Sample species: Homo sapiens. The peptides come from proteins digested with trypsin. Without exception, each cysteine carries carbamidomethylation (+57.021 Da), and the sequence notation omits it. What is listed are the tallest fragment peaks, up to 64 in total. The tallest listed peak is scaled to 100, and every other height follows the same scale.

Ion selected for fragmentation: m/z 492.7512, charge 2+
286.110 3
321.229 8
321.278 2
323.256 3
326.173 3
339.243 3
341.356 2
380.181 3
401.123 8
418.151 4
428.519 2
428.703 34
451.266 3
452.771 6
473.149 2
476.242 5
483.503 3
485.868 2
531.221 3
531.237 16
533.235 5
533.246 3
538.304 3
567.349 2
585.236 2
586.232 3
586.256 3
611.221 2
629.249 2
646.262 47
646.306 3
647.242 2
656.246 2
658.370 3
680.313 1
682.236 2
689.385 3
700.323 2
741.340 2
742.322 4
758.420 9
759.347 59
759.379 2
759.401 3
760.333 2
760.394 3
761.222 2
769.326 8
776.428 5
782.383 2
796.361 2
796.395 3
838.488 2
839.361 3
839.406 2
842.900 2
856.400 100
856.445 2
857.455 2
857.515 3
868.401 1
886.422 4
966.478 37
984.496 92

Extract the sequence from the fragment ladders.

The neutral mass of the precursor (m/z 492.7512, 2+) is 983.488 Da.

Start at 19.018 (water plus a proton) and follow the y series from the C-terminus:
y? 418.151: +399.133 = a gap, not read here
y? 531.237: +113.086 = L/I
y? 646.262: +115.025 = D
y? 759.347: +113.085 = L/I
y? 856.400: +97.053 = P
Going from the last y ion to the whole peptide (MH+): 128.10 = K

b ladder (N-terminus first), start = proton (1.007):
b? 339.243: +338.236 = a gap, not read here
b? 567.349: +228.106 = a gap (could be D + L/I, or E + V, or M + P, in either order)
How far from the last b ion to MH+ minus water? 399.14 = a gap, not read here

Reading, N- to C-terminus: KPLDL[gap 399.133] (unresolved stretches are given as masses). Leu and Ile weigh the same, so both are written L.

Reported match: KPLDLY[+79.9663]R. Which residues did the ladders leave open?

399.133 Da is Y[+79.9663]R, whose residues add up to 399.131.
Its calculated mass is 983.484 Da, and the precursor gives 983.488.

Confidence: high, 99%
Assigned peaks: b3-18 = 321.229, internal PLD = 326.173, b3 = 339.243, y5^2 = 380.181, y2-17 = 401.123, y2 = 418.151, y6^2 = 428.703, y3 = 531.237, b5 = 567.349, internal LDLY[+79.9663] = 585.236, y4 = 646.262, y5-18 = 741.340, y5-17 = 742.322, y5 = 759.347, y6-17 = 839.361, y6 = 856.400, prec = 984.496